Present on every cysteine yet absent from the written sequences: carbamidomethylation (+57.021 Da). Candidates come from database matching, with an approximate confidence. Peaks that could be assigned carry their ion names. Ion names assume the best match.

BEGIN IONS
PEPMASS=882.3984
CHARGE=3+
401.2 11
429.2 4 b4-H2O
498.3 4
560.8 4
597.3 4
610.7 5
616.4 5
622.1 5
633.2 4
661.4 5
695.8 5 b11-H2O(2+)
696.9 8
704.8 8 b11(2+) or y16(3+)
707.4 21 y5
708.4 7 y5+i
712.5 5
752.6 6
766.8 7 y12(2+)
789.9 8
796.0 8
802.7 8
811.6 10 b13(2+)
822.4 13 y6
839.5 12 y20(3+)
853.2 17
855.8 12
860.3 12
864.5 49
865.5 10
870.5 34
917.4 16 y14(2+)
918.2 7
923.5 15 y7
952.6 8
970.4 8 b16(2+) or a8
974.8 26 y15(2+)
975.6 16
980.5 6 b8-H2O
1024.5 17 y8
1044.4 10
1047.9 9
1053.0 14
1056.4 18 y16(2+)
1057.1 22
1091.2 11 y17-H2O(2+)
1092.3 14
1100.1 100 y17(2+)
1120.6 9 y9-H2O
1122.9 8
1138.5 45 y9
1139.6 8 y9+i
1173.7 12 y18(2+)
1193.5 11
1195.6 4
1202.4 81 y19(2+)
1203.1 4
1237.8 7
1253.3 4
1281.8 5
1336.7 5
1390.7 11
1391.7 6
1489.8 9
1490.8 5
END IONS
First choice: ELGFSYDWDR[+10.0083]EVNTTDPEYYK[+8.0142]
Conf.: 99%
Not ruled out: n/a
Calculated monoisotopic mass: 2644.1724 Da
Precursor error: +0.3 ppm
Matched intensity: 54%
Bonds covered: 13 of 20
Protein: Leucine--tRNA ligase (leuS, A6QHU1)
Protein's organism: Staphylococcus aureus
Residues the ladder does not order: W8-D9, R10-V12, P17-K21

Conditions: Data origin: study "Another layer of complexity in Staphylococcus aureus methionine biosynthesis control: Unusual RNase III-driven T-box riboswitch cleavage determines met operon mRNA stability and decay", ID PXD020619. Taxonomy: Staphylococcus aureus subsp. aureus str. Newman. The sample: strain: Newman; material: cells; medium: chemically defined medium without methionine; treatment: methionine addition after methionine deprivation; dose: 10 mM methionine. The protease used was trypsin. Low-resolution MS/MS; allow 0.5 m/z on fragment masses.